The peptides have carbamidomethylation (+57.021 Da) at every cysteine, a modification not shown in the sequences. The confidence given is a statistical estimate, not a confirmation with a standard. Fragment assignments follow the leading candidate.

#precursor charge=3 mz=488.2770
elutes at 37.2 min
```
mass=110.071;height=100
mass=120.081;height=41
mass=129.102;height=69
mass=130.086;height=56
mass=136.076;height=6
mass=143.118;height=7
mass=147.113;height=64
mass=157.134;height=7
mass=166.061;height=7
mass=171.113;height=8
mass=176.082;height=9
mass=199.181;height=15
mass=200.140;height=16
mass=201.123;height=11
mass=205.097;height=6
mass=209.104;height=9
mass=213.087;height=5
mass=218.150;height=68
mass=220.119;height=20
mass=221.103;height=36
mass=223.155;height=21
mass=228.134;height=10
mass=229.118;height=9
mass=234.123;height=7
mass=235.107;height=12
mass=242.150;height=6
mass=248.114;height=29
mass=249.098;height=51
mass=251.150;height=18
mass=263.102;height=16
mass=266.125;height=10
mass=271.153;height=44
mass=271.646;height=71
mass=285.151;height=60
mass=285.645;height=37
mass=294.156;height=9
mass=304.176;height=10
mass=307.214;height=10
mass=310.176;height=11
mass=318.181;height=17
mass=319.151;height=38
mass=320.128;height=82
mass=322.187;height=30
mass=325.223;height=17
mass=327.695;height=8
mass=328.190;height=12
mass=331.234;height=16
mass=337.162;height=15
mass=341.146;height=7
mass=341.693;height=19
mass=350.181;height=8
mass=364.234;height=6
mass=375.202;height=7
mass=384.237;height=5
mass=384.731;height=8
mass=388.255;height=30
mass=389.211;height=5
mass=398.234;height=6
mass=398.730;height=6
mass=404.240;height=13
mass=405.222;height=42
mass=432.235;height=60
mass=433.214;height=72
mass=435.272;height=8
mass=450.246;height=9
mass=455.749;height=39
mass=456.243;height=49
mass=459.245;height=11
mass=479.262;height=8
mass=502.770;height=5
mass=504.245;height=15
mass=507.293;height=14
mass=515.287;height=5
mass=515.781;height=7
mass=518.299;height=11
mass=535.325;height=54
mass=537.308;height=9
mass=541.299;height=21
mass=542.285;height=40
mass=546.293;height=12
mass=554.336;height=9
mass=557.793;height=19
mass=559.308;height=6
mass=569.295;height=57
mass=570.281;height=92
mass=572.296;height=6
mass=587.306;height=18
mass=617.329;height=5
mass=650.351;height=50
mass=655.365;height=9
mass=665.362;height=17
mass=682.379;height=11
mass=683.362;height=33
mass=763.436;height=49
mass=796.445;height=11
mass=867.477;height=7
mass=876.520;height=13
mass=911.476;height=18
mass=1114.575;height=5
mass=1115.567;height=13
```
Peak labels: 110.071 = imm(H), 570.281 = b5-NH3, 129.102 = y1-H2O, 218.150 = y2, 147.113 = y1, 285.151 = b5-H2O(2+), 432.235 = b4-H2O, 569.295 = b5-H2O, 130.086 = y1-NH3, 535.325 = y5, 249.098 = b2-NH3, 650.351 = y6, 456.243 = b8-NH3(2+), 763.436 = y7, 120.081 = imm(F), 455.749 = b8-H2O(2+), 319.151 = b3-H2O, 285.645 = b5-NH3(2+), 683.362 = b6-NH3, 322.187 = int HAI, 388.255 = y4, 248.114 = b2-H2O, 223.155 = int IH-CO, 557.793 = b10-H2O(2+), 341.693 = b6-H2O(2+), 587.306 = b5, 251.150 = int IH, 911.476 = b8-NH3, 318.181 = int FGL, 263.102 = int DF, 331.234 = y3, 200.140 = y2-H2O, 337.162 = b3, 507.293 = y9(2+), 876.520 = y8, 1115.567 = b10-NH3, 235.107 = int DF-CO, 459.245 = int HAIH, 518.299 = y5-NH3, 796.445 = b7-NH3, 201.123 = y2-NH3, 682.379 = b6-H2O, 266.125 = b2, 294.156 = b5(2+), 450.246 = b4, 209.104 = int HA, 229.118 = int ID, 479.262 = int HIID, 171.113 = int GL, 435.272 = int AIHI, 143.118 = int GL-CO, 364.234 = int IHI, 398.234 = b7-H2O(2+), 205.097 = int FG, 398.730 = b7-NH3(2+), 242.150 = int GLA, 559.308 = a5, 1114.575 = b10-H2O
Top hit: QHAIHIIDFGLAK
Chance of being right: 99%
Calculated monoisotopic mass: 1461.8092 Da; Precursor error: -0.0 ppm; Share of listed intensity explained: 68%

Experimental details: Conditions of this sample: run type: standard. Fragmentation = HCD. Origin: chemical peptide synthesis.